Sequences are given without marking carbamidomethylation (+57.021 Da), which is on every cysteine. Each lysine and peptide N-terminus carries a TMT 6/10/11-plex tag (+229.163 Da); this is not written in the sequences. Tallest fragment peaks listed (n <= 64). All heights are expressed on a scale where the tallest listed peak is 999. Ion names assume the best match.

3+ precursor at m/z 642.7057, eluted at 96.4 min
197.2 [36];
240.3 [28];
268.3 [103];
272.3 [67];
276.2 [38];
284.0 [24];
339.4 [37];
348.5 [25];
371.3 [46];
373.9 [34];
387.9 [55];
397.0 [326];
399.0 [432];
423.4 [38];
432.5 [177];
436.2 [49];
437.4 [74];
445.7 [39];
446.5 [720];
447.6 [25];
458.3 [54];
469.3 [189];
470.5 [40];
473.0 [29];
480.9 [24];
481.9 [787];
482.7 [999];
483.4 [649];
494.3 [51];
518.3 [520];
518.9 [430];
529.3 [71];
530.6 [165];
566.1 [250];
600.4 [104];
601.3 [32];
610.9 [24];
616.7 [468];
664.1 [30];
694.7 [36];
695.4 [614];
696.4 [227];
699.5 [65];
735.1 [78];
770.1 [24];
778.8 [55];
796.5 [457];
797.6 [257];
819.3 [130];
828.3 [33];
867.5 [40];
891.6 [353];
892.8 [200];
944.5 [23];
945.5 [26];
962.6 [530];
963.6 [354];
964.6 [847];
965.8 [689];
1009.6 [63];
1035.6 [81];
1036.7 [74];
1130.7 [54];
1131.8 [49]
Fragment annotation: y2 +PR (272.3), y3 +V (371.3), y4 +S (458.3), y5 +A (529.3), y6 +A (600.4), y8 +PV (796.5), y8 2+ (399.0), y10 +PA (964.6), y10 2+ (482.7), y11 +A (1035.6), y11 2+ (518.3), y13 2+ +PV (616.7), b3 +PAA (469.3), b5 +PE (695.4), b7 +PV (891.6), b7 2+ (446.5), b8 +A (962.6), b9 2+ +P (530.6), b10 +A (1130.7), b10 2+ (566.1), b14 2+ (735.1), b8-H2O (944.5), b3 13C (470.5), y6 13C (601.3), b5 13C (696.4), y8 13C (797.6), b8 13C (963.6), b10 13C (1131.8)
Shortlist:
1. PAAPEPVAPAPVAASVPR (99%)
PTMs: only the fixed ones
Molecular formula: C85[13C]4H145N22[15N]O24
Error: +0.8 ppm
Matched intensity: 64%
Cleavages seen: 11 of 17
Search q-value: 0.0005
Source protein: Polyadenylate-binding protein (PAPYR_3454, A0ABQ8UML7)
Organism: Paratrimastix pyriformis
Neutral mass: 1925.095 Da

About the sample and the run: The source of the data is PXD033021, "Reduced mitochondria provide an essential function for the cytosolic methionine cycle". Sampled organism(s): Paratrimastix pyriformis. The sample: material: cells; tmt channels: differential centrifugation subcellular fractions (LOPIT). Digested with trypsin. Acquisition: CID on Orbitrap Fusion. The fragment scans are low resolution (about ±0.5 m/z).